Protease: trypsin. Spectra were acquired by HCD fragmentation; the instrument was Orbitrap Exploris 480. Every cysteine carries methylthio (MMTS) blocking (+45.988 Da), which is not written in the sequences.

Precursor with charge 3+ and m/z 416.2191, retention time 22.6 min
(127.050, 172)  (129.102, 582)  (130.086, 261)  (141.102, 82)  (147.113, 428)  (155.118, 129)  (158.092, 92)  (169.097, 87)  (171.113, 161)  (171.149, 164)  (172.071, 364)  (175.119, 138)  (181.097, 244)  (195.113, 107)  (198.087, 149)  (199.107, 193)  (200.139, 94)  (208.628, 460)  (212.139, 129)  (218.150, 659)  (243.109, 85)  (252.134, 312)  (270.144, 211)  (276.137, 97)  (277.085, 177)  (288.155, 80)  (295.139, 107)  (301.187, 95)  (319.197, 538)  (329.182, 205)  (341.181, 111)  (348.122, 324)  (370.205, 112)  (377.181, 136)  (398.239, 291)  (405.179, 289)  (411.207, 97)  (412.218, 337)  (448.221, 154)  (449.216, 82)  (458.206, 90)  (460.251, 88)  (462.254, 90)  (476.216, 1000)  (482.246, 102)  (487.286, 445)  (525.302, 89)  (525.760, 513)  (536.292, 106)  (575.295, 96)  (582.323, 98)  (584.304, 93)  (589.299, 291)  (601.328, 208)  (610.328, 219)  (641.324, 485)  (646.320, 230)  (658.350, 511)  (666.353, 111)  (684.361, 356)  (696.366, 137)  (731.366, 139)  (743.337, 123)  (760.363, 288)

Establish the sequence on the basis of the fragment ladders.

The precursor is at m/z 416.2191, its charge is 3+, and its neutral mass is 1245.635 Da.

From the C-terminus, the y series, with water plus one proton (19.018) as its origin:
y1 147.113: +128.095 = K
y2 218.150: +71.037 = A
y3 319.197: +101.047 = T
y5 487.286: +168.089 = a gap that may be A + P (this step gives no order)
y6 601.328: +114.042 = N
y7 658.350: +57.022 = G
From the last y ion to the intact peptide (MH+): 588.29 = an open gap

b ladder as read from the N-terminus, with a proton (1.007) as the base:
b2 276.137: +275.130 = a gap that may be F + Q, or K + M(+15.99) (this step gives no order)
b3 405.179: +129.042 = E
b4 476.216: +71.037 = A
b5 589.299: +113.083 = L/I
b6 646.320: +57.021 = G
b7 760.363: +114.043 = N

Result: (275.130 Da)EALGN(168.089 Da)TAK, incomplete where a mass is shown. Leu and Ile weigh the same, so both are written L.

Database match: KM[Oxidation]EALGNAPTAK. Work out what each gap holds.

275.130: KM[Oxidation], 275.130 by calculation
168.089: AP, 168.090 by calculation
The peptide's calculated mass is 1245.639 Da.

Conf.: 99%
Peaks accounted for:
129.102	y1-18
130.086	y1-17
141.102	internal AP-28
147.113	y1
169.097	internal AP
171.113	internal LG
172.071	internal GN
181.097	internal PT-18
199.107	internal PT
200.139	y2-18
208.628	y4^2
212.139	b2-64
218.150	y2
243.109	internal GNA
252.134	internal APT-18
270.144	internal APT
276.137	b2
277.085	internal M[Oxidation]E
301.187	y3-18
319.197	y3
341.181	b3-64
348.122	internal M[Oxidation]EA
377.181	a3
398.239	y4-18
405.179	b3
412.218	b4-64
448.221	a4
458.206	b4-18
476.216	b4
487.286	y5
525.302	b5-64
582.323	b6-64
584.304	y6-17
589.299	b5
601.328	y6
641.324	y7-17
646.320	b6
658.350	y7
696.366	b7-64
743.337	b7-17
760.363	b7